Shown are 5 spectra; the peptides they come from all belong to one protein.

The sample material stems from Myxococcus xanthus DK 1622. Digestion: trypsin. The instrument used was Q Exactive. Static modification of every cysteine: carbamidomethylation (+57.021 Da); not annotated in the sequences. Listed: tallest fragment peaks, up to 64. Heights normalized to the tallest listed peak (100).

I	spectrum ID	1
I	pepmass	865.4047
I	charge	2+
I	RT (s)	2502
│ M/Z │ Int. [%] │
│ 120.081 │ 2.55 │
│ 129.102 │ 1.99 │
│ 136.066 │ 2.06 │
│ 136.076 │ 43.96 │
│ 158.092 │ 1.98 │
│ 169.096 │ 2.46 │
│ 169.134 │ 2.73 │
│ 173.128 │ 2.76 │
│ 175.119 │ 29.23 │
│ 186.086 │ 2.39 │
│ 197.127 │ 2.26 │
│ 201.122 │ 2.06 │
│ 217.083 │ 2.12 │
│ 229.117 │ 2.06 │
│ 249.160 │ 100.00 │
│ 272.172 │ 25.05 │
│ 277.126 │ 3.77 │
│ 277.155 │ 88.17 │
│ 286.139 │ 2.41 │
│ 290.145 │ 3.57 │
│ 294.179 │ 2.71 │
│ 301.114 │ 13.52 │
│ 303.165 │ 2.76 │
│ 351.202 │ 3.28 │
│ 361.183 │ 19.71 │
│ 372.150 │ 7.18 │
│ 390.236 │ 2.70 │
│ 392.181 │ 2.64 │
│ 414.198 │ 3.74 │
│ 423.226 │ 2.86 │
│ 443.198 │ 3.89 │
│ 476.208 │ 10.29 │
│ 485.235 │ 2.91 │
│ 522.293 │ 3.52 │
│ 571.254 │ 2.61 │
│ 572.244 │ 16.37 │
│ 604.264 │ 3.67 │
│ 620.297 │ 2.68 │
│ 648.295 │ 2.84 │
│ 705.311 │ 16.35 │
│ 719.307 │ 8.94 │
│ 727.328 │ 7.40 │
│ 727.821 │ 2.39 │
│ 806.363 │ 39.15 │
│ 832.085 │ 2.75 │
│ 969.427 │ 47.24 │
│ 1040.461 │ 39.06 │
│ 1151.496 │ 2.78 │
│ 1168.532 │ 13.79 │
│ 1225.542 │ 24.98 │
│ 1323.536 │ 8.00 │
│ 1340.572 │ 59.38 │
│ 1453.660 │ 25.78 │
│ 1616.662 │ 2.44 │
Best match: IYLDGQAYTTQDADR, probability 99%
Peak annotations: immonium Y 136.08 | y1-17 158.09 | y1 175.12 | internal-GQ 186.09 | internal-LD-28 201.12 | internal-LD 229.12 | a2 249.16 | b2 277.16 | internal-LDG 286.14 | y2 290.15 | internal-DGQ 301.11 | y3 361.18 | internal-DGQA 372.15 | b3 390.24 | internal-YLD 392.18 | internal-LDGQ 414.20 | y4 476.21 | y5 604.26 | y6 705.31 | y13^2 727.33 | y7 806.36 | y8 969.43 | y9 1040.46 | y10-17 1151.50 | y10 1168.53 | y11 1225.54 | y12-17 1323.54 | y12 1340.57 | y13 1453.66

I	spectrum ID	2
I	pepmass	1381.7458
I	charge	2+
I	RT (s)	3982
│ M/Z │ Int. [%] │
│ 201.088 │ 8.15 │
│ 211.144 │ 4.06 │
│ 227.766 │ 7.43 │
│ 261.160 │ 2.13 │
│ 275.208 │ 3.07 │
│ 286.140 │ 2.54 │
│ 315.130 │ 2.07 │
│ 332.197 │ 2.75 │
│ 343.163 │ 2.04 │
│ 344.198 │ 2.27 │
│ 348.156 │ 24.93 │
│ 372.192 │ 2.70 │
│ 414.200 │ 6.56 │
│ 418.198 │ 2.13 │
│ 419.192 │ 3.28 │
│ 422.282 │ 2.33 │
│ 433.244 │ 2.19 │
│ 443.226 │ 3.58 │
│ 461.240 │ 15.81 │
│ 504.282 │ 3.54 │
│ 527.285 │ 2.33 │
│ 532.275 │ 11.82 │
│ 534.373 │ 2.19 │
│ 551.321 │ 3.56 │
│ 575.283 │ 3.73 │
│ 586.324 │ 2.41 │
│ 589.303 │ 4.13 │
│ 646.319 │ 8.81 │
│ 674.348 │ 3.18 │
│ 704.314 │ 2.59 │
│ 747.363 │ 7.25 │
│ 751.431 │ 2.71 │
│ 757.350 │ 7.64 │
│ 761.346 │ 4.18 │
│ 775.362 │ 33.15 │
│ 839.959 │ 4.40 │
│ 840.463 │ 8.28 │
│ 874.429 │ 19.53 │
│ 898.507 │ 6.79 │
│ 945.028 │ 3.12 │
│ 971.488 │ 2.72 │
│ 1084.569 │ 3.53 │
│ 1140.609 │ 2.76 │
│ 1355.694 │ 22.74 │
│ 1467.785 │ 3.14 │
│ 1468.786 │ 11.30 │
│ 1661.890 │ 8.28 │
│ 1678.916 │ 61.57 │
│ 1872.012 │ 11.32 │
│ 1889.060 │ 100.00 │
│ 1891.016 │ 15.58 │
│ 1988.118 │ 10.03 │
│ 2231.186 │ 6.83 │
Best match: AEFLAGGEVPIPLITNNQFTVEFKK, probability 99%
Peak annotations: b2 201.09 | internal-PI 211.14 | internal-FL 261.16 | y2 275.21 | internal-GEV 286.14 | internal-AGGE 315.13 | internal-FLA 332.20 | internal-GGEV 343.16 | b3 348.16 | y3 422.28 | a4 433.24 | b4-18 443.23 | b4 461.24 | a5 504.28 | b5 532.28 | y4 551.32 | b6 589.30 | b7 646.32 | a8 747.36 | y6 751.43 | b8-18 757.35 | b8 775.36 | y14^2 839.96 | y14^2 M+1 840.46 | b9 874.43 | y7 898.51 | y16^2 945.03 | b10 971.49 | b11 1084.57 | y9 1140.61 | y11 1355.69 | y12 1468.79 | y14-17 1661.89 | y14 1678.92 | y16-17 1872.01 | y16 1889.06 | y17 1988.12 | y20 2231.19

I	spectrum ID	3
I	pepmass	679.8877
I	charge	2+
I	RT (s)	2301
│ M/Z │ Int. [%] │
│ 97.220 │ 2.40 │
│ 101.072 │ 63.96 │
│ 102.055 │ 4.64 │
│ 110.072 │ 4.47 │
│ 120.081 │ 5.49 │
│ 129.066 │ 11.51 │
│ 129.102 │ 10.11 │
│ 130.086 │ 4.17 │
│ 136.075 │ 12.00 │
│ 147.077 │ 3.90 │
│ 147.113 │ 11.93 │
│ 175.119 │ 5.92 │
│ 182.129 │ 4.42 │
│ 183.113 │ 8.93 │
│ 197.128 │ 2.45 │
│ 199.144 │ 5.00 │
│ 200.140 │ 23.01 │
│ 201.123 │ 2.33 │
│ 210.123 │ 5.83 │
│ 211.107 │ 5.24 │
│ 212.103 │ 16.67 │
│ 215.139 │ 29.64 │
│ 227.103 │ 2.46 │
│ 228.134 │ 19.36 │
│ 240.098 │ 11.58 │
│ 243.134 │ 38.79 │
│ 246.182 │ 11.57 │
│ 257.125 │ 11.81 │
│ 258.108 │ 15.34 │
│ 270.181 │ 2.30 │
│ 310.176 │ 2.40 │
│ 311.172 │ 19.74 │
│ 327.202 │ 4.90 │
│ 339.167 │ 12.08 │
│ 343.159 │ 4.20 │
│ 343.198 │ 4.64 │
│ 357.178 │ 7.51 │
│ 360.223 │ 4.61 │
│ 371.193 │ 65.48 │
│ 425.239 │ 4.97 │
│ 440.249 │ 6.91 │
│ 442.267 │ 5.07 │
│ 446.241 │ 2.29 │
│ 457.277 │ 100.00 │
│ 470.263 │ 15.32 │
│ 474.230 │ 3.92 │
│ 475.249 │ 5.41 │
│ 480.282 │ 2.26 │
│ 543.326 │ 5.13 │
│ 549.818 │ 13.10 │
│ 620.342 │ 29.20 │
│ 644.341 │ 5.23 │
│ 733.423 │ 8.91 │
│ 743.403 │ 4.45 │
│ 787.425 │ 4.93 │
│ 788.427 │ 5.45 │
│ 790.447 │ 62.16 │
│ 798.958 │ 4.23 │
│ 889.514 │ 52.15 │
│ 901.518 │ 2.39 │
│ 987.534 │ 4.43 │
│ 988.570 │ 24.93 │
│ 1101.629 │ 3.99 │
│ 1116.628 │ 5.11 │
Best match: IEQVVGLYPNVK, probability 99%
Peak annotations: immonium Q 101.07 | immonium E 102.06 | y1-18 129.10 | y1-17 130.09 | immonium Y 136.08 | y1 147.11 | internal-VV 199.14 | internal-QV-28 200.14 | internal-PN 212.10 | a2 215.14 | internal-QV 228.13 | internal-EQ-18 240.10 | b2 243.13 | y2 246.18 | internal-EQ 258.11 | internal-VGL 270.18 | internal-PNV 311.17 | internal-QVV 327.20 | internal-EQV-18 339.17 | a3 343.20 | internal-EQV 357.18 | y3 360.22 | b3 371.19 | y4-17 440.25 | a4 442.27 | y4 457.28 | b4 470.26 | y5 620.34 | y6 733.42 | y7 790.45 | y8 889.51

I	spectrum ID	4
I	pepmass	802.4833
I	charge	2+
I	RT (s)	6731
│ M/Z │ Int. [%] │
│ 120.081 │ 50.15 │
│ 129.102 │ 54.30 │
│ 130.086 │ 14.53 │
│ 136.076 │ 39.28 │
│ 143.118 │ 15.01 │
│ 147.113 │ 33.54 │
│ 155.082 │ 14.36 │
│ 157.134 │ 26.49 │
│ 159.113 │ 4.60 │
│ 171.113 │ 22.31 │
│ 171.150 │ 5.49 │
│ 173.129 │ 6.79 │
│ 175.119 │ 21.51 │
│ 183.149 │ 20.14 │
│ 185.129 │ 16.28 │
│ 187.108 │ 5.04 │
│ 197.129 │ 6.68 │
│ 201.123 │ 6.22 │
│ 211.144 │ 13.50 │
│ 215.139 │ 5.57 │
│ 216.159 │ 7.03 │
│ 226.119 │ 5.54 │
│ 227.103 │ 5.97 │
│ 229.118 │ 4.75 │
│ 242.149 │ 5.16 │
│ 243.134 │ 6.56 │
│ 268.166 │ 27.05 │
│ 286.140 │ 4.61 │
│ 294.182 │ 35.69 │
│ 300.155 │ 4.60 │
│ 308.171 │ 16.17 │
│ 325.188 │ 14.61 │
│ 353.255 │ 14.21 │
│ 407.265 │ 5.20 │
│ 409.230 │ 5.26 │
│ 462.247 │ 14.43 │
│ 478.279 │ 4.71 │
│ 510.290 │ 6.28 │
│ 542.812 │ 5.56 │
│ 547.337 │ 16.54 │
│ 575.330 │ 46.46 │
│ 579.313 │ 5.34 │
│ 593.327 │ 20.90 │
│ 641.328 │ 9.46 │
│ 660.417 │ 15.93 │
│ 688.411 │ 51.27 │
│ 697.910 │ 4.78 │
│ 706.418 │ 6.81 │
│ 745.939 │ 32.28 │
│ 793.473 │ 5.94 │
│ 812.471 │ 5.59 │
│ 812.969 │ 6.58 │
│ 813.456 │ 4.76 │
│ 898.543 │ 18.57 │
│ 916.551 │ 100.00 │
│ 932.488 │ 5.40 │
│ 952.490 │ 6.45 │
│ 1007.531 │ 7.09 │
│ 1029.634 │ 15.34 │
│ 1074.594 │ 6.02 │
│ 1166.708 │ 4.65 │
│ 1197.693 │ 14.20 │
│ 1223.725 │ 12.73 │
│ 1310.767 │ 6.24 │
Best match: LPGLGHIPIIGELFK, probability 99%
Peak annotations: immonium F 120.08 | y1-18 129.10 | y1-17 130.09 | internal-GL-28 143.12 | y1 147.11 | internal-PG 155.08 | internal-GL 171.11 | a2 183.15 | b2 211.14 | internal-EL-28 215.14 | internal-EL 243.13 | b3 268.17 | y2 294.18 | internal-IGE 300.16 | internal-LGH 308.17 | internal-PGLG 325.19 | y3 407.27 | internal-PGLGH 462.25 | internal-PIIGE 510.29 | a6 547.34 | b6 575.33 | y5 593.33 | a7 660.42 | b7 688.41 | y6 706.42 | y14^2 745.94 | prec-18^2 793.47 | b9 898.54 | y8 916.55 | y9 1029.63 | b12 1197.69 | y11 1223.73

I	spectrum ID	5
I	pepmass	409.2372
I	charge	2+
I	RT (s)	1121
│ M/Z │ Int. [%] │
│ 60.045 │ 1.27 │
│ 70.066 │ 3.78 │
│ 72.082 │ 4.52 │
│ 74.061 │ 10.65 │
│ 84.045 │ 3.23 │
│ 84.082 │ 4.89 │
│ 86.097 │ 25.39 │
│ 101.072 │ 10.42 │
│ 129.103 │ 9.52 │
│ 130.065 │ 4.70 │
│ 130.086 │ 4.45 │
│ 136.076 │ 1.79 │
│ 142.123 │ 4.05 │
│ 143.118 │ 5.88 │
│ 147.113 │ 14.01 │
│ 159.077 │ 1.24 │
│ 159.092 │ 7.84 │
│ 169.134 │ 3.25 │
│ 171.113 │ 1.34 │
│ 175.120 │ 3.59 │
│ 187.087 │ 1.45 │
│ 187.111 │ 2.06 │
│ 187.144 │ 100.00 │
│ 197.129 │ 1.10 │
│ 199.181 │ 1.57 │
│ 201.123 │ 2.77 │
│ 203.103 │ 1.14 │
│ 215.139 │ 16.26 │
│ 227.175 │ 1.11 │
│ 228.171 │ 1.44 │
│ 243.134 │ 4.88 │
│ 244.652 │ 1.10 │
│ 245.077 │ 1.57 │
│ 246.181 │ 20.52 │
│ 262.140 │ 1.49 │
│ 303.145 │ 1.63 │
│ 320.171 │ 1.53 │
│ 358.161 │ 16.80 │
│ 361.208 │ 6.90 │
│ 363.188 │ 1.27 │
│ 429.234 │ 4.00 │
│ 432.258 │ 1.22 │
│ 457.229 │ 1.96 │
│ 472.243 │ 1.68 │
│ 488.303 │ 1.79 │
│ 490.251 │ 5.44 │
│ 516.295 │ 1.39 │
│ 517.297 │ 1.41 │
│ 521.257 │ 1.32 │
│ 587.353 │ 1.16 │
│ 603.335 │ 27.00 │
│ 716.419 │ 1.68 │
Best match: TIIEDVK, probability 99%
Peak annotations: immonium V 72.08 | a1 74.06 | immonium E-18 84.05 | immonium K-17 84.08 | immonium L/I 86.10 | y1-18 129.10 | y1-17 130.09 | y1 147.11 | a2 187.14 | b2-18 197.13 | internal-II-28 199.18 | b2 215.14 | internal-II 227.18 | y2-18 228.17 | internal-IE 243.13 | internal-ED 245.08 | y2 246.18 | internal-IED 358.16 | y3 361.21 | internal-IEDV 457.23 | y4-18 472.24 | y4 490.25 | y5 603.34 | y6 716.42

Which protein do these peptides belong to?
Protein transporter, outer bacterial membrane secretin (Secretin) family (MXAN_3106, Q1D7R4).

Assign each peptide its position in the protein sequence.
IYLDGQAYTTQDADR (126-140), IEQVVGLYPNVK (141-152), AEFLAGGEVPIPLITNNQFTVEFKK (314-338), LPGLGHIPIIGELFK (417-431), TIIEDVK (460-466).

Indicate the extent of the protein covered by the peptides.
Residue count: 74 covered of 482 total (15%).